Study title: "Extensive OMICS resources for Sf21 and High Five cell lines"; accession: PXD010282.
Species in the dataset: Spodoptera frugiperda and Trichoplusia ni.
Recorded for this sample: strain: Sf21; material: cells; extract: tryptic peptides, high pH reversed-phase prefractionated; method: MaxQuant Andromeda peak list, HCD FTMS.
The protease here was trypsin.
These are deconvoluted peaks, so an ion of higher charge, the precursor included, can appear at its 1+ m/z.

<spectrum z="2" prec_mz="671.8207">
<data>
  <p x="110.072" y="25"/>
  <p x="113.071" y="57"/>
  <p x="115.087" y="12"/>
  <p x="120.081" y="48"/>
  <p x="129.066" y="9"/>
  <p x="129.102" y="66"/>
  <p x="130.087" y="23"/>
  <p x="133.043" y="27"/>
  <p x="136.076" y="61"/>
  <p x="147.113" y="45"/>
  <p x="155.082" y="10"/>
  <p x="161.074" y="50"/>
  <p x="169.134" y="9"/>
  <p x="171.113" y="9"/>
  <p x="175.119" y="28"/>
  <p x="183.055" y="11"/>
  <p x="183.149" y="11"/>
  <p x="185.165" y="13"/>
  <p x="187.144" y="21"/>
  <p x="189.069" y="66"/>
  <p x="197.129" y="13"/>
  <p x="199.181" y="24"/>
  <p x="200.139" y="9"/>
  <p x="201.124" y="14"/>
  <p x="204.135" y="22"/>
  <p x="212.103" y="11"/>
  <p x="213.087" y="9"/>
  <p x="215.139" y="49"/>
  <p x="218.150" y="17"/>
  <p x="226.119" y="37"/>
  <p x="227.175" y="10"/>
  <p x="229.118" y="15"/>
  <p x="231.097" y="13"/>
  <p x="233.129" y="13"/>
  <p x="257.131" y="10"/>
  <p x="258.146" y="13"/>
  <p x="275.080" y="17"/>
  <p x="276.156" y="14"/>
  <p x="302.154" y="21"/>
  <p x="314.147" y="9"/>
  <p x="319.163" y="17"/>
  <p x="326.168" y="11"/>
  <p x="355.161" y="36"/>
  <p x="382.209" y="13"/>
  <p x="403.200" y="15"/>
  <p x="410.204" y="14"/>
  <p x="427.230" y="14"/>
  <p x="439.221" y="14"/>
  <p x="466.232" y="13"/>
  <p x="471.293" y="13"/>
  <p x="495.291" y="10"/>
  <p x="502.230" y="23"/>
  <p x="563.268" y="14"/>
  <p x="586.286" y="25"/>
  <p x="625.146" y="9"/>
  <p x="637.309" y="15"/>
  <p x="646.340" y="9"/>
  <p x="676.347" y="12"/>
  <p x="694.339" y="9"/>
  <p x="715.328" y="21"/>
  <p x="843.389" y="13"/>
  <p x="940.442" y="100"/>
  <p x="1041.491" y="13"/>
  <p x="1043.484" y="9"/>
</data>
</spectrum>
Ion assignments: 147.113 y1 +K; 276.156 y2 +E; 439.221 y3 +Y; 586.286 y4 +F; 715.328 y5 +E; 843.389 y6 +Q; 940.442 y7 +P; 1041.491 y8 +T; 189.069 b2 +GM; 302.154 b3 +L; 403.200 b4 +T; 129.102 y1-H2O; 130.087 y1-NH3; 258.146 y2-H2O; 161.074 a2; 355.161 internal PQE; 502.230 internal PQEF; 120.081 imm F; 136.076 imm Y
Proposed sequence: GMLTPQEFYEK (0.99)
Modifications: none; Calculated mass: 1341.6275 Da; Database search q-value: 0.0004; Precursor neutral mass: 1341.627 Da; Specificity: one end was not made by the enzyme